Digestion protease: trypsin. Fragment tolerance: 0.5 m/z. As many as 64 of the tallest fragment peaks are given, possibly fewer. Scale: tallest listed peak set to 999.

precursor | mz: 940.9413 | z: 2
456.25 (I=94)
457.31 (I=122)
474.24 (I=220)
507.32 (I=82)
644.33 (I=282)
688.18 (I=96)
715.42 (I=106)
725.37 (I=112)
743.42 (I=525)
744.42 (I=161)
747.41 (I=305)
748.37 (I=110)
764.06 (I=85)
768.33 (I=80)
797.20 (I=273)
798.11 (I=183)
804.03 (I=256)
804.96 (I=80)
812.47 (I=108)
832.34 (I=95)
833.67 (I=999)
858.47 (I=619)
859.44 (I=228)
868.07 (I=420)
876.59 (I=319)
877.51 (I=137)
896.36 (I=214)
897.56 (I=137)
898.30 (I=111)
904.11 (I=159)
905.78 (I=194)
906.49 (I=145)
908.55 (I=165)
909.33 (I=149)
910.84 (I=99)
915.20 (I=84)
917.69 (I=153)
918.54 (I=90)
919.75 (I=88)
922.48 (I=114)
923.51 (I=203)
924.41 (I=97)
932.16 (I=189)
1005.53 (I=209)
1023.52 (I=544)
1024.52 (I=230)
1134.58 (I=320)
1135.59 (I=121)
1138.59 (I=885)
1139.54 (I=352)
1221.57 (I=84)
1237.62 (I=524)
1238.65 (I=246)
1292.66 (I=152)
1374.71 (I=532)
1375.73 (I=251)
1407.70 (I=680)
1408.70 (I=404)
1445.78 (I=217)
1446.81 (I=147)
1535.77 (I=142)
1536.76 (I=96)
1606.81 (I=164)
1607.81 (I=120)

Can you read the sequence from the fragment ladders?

The precursor at m/z 940.9413 with charge 2+ has a neutral mass of 1879.868 Da.

The y series is read from the C-terminus and starts from water plus a proton (19.018):
y 474.24: +455.22 = a stretch that the mass alone does not identify
y 747.41: +273.17 = a mass that would fit C(+57.02) + L/I, or S + W
y 876.59: +129.18 = E
y 1023.52: +146.93 = F
y 1138.59: +115.07 = D
y 1237.62: +99.03 = V
y 1374.71: +137.09 = H
y 1445.78: +71.07 = A
MH+ exceeds the last y ion by 435.10, corresponding to a stretch that the mass alone does not identify

The b-ion series, read from the N-terminus, with a start of 1.007 (one proton):
b 507.32: +506.31 = a stretch that the mass alone does not identify
b 644.33: +137.01 = H
b 743.42: +99.09 = V
b 858.47: +115.05 = D
b 1005.53: +147.06 = F
b 1134.58: +129.05 = E
b 1221.57: +86.99 = S
b 1292.66: +71.09 = A
b 1407.70: +115.04 = D
b 1535.77: +128.07 = K/Q
b 1606.81: +71.04 = A
MH+ minus water minus the last b ion: 256.05 = tentatively K/Q + K/Q

Result: [435.10 Da]AHVDFESAD(K/Q)A[256.05 Da], incomplete where a mass is shown.

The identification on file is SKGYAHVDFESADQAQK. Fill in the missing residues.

The gap of 435.10 is SKGY, calculated 435.212.
The gap of 256.05 is QK, calculated 256.154.
Calculated mass 1879.870 Da; observed 1879.868 Da.

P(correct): 99%
Ions assigned: 833.67 = y15++, 1138.59 = y10+, 1407.70 = b13+, 858.47 = b8+, 1023.52 = y9+, 1374.71 = y12+, 743.42 = b7+, 1237.62 = y11+, 868.07 = b16++, 1408.70 = b13+ 13C, 1139.54 = y10+ 13C, 1134.58 = b10+, 876.59 = y8+, 747.41 = y7+, 644.33 = b6+, 804.03 = b15++, 1375.73 = y12+ 13C, 1238.65 = y11+ 13C, 1024.52 = y9+ 13C, 474.24 = y4+, 1445.78 = y13+, 1005.53 = b9+, 932.16 = precursor-H2O++, 1606.81 = b15+, 744.42 = b7+ 13C, 1292.66 = b12+, 1446.81 = y13+ 13C, 1535.77 = b14+, 877.51 = y8+ 13C, 457.31 = y4-NH3+, 1135.59 = b10+ 13C, 1607.81 = b15+ 13C, 725.37 = b7-H2O+, 748.37 = y7+ 13C, 715.42 = a7+, 1536.76 = b14+ 13C, 456.25 = y4-H2O+, 1221.57 = b11+, 507.32 = b5+